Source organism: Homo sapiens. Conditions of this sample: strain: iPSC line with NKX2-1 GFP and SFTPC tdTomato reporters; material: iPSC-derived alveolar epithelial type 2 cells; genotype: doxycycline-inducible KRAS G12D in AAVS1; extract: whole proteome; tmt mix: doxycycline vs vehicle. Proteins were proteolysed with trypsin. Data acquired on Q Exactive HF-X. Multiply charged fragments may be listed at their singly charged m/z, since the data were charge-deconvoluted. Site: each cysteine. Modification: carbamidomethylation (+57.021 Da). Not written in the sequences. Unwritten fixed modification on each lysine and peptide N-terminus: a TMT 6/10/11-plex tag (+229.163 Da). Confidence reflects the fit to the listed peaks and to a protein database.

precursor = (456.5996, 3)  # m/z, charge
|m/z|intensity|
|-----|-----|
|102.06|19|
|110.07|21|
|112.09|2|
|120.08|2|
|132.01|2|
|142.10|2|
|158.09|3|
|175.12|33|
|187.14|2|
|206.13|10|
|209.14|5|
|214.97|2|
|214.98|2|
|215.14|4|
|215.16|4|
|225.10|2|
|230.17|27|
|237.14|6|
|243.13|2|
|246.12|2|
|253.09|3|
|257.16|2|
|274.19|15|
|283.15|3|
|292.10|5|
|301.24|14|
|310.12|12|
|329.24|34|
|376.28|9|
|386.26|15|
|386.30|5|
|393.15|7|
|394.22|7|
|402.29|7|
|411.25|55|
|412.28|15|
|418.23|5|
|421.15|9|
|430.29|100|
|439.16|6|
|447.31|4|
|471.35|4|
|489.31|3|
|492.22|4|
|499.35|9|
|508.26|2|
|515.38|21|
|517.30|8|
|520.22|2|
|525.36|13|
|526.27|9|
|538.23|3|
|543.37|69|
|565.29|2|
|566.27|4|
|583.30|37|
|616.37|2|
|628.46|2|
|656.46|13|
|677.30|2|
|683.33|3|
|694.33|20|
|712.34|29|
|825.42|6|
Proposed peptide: VTLLEGDHVR (99%)
Mods: only the fixed ones
Bond coverage: 9 of 9
Protein match: Cold shock domain-containing protein E1 (CSDE1, O75534)
Location: 308-317
Organism: Homo sapiens
Order taken from the database: none
Assignments:
  102.06 imm(E)
  110.07 imm(H)
  112.09 imm(R-NH3)
  158.09 y1-NH3
  175.12 y1
  187.14 internal TL-CO
  206.13 y3^2
  209.14 internal HV-CO
  215.14 internal TL
  225.10 internal DH-CO
  230.17 tag ion
  237.14 internal HV
  243.13 internal LE
  253.09 internal DH
  257.16 y2-NH3
  274.19 y2
  283.15 y5-H2O^2
  301.24 a1
  310.12 internal GDH
  329.24 b1
  394.22 y3-NH3
  402.29 a2
  411.25 y3
  412.28 b2-H2O
  430.29 b2
  439.16 internal EGDH
  508.26 y4-H2O
  515.38 a3
  525.36 b3-H2O
  526.27 y4
  543.37 b3
  565.29 y5-H2O
  566.27 y5-NH3
  583.30 y5
  628.46 a4
  656.46 b4
  694.33 y6-H2O
  712.34 y6
  825.42 y7